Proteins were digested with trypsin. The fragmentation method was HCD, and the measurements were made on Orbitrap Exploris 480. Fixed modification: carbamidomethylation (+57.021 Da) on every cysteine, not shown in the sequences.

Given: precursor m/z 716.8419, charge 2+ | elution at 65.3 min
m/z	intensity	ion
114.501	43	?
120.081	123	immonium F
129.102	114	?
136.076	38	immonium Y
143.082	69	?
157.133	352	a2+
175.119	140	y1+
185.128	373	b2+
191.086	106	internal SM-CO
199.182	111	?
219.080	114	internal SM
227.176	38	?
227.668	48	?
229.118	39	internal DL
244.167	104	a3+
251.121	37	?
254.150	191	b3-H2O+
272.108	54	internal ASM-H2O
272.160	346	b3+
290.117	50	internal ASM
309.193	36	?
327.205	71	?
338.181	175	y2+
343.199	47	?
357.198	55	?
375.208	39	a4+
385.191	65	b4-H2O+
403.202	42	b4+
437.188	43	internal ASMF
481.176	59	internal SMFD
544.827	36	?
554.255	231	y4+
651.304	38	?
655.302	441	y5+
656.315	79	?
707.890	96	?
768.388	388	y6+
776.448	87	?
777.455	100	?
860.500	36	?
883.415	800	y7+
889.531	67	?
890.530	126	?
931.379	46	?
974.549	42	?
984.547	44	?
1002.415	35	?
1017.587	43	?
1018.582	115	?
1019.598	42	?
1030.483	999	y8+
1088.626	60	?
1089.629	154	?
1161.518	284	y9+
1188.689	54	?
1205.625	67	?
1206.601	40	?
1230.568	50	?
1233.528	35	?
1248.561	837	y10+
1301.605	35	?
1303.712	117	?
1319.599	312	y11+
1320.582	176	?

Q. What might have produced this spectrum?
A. IASMFDLTSEYR, confident, 99%

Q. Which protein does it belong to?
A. Dedicator of cytokinesis protein 8 (DOCK8, Q8NF50), residues 1143 to 1154.